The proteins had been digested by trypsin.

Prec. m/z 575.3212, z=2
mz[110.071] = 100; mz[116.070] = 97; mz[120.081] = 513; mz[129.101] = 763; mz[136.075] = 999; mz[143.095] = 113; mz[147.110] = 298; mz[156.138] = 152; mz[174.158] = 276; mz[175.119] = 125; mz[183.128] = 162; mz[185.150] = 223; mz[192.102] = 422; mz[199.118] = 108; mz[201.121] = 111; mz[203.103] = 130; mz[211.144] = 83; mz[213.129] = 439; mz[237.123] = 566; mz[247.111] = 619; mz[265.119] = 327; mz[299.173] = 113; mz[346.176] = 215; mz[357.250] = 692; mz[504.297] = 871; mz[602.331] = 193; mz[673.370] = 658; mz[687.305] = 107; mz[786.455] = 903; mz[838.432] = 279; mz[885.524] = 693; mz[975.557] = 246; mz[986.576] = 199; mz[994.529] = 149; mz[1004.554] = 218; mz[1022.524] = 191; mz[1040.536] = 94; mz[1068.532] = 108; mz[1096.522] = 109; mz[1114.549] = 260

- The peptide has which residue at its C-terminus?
  Lysine, written K.

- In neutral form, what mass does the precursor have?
  Multiplying (m/z − 1.00728) by 2 gives a neutral mass of 1148.628 Da.

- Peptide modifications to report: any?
  Modifications to report: none.

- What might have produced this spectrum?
  YTVLANMPLK - near certain, 99%

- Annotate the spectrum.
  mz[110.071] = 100 [none]; mz[116.070] = 97 [none]; mz[120.081] = 513 [none]; mz[129.101] = 763 [y1-H2O]; mz[136.075] = 999 [immonium Y]; mz[143.095] = 113 [none]; mz[147.110] = 298 [none]; mz[156.138] = 152 [none]; mz[174.158] = 276 [none]; mz[175.119] = 125 [none]; mz[183.128] = 162 [none]; mz[185.150] = 223 [none]; mz[192.102] = 422 [none]; mz[199.118] = 108 [none]; mz[201.121] = 111 [none]; mz[203.103] = 130 [none]; mz[211.144] = 83 [internal PL]; mz[213.129] = 439 [none]; mz[237.123] = 566 [a2]; mz[247.111] = 619 [b2-H2O]; mz[265.119] = 327 [b2]; mz[299.173] = 113 [internal LAN]; mz[346.176] = 215 [b3-H2O]; mz[357.250] = 692 [y3]; mz[504.297] = 871 [none]; mz[602.331] = 193 [y5]; mz[673.370] = 658 [y6]; mz[687.305] = 107 [none]; mz[786.455] = 903 [y7]; mz[838.432] = 279 [none]; mz[885.524] = 693 [y8]; mz[975.557] = 246 [none]; mz[986.576] = 199 [y9]; mz[994.529] = 149 [none]; mz[1004.554] = 218 [none]; mz[1022.524] = 191 [none]; mz[1040.536] = 94 [none]; mz[1068.532] = 108 [none]; mz[1096.522] = 109 [none]; mz[1114.549] = 260 [none]

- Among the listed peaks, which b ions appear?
  b2.

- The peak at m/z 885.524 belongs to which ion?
  At m/z 885.524: y8, corresponding to the last 8 residues (VLANMPLK), charge 1+.

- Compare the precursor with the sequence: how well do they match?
  The m/z calculates to 575.3205, so the error is +1.3 ppm.